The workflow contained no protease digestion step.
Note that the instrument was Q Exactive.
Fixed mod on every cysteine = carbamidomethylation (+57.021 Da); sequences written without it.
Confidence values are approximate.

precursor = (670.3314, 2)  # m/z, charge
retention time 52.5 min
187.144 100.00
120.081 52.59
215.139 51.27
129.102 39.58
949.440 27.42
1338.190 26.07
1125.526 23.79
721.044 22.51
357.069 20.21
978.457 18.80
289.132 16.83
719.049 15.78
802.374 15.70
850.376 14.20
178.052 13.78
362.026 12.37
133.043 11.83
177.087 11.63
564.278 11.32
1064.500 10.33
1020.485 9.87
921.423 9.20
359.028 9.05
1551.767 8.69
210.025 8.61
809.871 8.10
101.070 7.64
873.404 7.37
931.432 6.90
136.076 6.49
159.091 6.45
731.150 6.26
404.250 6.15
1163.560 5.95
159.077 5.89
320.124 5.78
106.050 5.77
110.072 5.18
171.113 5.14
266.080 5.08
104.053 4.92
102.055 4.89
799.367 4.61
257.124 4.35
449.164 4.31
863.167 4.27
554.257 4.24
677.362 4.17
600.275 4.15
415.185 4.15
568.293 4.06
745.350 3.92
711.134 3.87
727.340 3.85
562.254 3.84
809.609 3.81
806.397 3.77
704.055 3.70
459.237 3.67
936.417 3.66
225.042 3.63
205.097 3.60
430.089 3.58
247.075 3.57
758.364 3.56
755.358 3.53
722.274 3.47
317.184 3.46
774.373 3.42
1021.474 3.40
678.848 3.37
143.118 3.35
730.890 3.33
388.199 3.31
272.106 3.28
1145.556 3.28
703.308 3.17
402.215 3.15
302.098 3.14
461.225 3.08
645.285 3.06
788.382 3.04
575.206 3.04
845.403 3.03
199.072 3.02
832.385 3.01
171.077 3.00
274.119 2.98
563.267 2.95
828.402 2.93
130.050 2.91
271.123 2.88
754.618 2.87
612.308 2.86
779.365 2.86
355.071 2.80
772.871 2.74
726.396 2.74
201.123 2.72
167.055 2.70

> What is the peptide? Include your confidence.
TLFGDELCKVAS [almost certain]

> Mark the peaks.
187.144 = a2, 120.081 = F immonium, 215.139 = b2, 1125.526 = y10, 978.457 = y9, 289.132 = internal-CK, 133.043 = C(cam) immonium, 177.087 = y2, 564.278 = y5, 1064.500 = b9, 921.423 = y8, 404.250 = y4, 1163.560 = b10, 159.077 = y2-H2O, 320.124 = internal-FGD, 106.050 = y1, 171.113 = internal-VA, 102.055 = E immonium, 449.164 = internal-FGDE, 554.257 = y10-H2O++, 677.362 = y6, 806.397 = y7, 459.237 = internal-CKVA, 936.417 = b8, 205.097 = internal-FG, 758.364 = b7-H2O, 143.118 = internal-VA-CO, 388.199 = internal-CKV, 1145.556 = b10-H2O, 402.215 = internal-LCK, 302.098 = internal-GDE, 461.225 = y8++, 645.285 = b6-H2O, 788.382 = y7-H2O, 274.119 = internal-LC, 563.267 = y10++

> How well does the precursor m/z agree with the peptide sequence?
Error in ppm: -0.5 (calculated m/z 670.3318).

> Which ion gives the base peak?
m/z 187.144 is labelled a2, which refers to the first 2 residues (TL), charge 1+, minus CO.

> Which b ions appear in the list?
b2, b8, b9 and b10.